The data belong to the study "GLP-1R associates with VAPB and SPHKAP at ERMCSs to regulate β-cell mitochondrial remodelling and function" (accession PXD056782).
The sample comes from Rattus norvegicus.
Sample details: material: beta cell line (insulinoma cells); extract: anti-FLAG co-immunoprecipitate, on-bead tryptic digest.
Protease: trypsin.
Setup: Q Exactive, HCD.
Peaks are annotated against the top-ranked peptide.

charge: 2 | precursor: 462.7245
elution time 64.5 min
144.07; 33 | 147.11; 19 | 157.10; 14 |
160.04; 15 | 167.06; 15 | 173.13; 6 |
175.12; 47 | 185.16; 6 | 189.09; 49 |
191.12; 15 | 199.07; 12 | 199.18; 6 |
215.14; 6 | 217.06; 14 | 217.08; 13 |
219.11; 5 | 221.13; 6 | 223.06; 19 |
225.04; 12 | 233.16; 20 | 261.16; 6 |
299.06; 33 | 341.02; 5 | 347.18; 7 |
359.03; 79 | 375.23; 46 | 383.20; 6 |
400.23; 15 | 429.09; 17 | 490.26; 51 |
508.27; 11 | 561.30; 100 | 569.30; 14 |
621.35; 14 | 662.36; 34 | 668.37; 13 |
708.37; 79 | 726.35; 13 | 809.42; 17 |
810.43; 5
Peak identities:
- y1, 175.12
- y3, 375.23
- y4, 490.26
- y5, 561.30
- y6, 708.37
- y7, 809.42
- b2, 217.08
- b2-H2O, 199.07
- a2, 189.09
- int FA-CO, 191.12
- int FA, 219.11
Ranking:
#1 DTFADSLR: 99%
Mods: none
Formula: C39H61N11O15
Error: -0.4 ppm
Neutral mass: 923.434 Da
Order taken from the database: S6-L7